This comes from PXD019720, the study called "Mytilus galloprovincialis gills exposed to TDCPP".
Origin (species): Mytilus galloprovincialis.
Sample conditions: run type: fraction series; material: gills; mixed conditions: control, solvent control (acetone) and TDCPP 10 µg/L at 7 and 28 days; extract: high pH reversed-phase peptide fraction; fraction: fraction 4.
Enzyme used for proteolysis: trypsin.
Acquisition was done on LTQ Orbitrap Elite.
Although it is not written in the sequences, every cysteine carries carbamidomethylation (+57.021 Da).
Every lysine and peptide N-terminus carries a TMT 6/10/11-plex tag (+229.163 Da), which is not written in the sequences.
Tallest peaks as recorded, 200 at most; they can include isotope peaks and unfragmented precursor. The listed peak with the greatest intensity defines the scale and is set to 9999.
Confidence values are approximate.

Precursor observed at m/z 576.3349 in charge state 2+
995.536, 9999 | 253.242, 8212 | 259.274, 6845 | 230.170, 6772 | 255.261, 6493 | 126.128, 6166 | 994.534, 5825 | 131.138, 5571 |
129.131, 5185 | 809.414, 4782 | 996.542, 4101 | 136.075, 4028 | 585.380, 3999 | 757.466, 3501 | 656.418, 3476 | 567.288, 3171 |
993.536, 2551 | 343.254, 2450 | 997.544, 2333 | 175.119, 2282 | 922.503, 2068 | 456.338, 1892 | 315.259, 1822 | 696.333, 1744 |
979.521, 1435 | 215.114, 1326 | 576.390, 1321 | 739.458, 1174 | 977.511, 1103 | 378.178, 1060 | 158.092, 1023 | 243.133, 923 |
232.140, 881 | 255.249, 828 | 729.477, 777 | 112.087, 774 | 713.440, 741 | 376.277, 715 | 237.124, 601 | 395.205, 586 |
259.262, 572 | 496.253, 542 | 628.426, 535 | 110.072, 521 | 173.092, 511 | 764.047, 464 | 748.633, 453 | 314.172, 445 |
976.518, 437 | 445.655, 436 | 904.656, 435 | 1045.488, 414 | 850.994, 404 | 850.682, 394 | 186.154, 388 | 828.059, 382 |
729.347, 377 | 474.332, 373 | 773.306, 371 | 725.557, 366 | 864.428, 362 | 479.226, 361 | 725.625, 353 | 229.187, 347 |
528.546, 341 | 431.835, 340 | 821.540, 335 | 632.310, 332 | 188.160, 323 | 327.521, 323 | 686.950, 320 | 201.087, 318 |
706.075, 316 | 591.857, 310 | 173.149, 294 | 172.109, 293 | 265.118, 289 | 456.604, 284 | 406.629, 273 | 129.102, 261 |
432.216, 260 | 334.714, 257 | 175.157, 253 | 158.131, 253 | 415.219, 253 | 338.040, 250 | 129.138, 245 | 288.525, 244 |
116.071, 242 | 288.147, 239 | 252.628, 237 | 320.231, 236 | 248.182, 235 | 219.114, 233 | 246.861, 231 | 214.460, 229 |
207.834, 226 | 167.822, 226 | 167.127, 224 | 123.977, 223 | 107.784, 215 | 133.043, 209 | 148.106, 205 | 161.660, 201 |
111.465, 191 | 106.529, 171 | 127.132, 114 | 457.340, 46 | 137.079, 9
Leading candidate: ILEATYGR (99%)
Modifications: only the fixed ones | Molecular formula: C49[13C]4H87N12[15N]O15 | Theoretical neutral mass: 1150.6549 Da | Precursor mass error: +0.3 ppm | Backbone bonds with an ion: 7 of 7 | Neutral mass: 1150.655 Da | Residues whose order the peaks leave open: none
Matched peaks: 230.170 is intact tag, 126.128 is tag reporter, 131.138 is tag reporter, 129.131 is tag reporter, 809.414 is y_7, 136.075 is immonium Y, 585.380 is b_3, 757.466 is b_5, 656.418 is b_4, 567.288 is y_5, 343.254 is b_1, 175.119 is y_1, 456.338 is b_2, 315.259 is a_1, 696.333 is y_6, 215.114 is y_2-NH3, 739.458 is b_5-H2O, 378.178 is y_3-NH3, 158.092 is y_1-NH3, 232.140 is y_2, 112.087 is immonium R-NH3, 395.205 is y_3, 496.253 is y_4, 628.426 is a_4, 314.172 is internal-LEA, 479.226 is y_4-NH3, 415.219 is internal-LEAT, 129.138 is tag reporter, 127.132 is tag reporter, 457.340 is b_2 13C, 137.079 is immonium Y 13C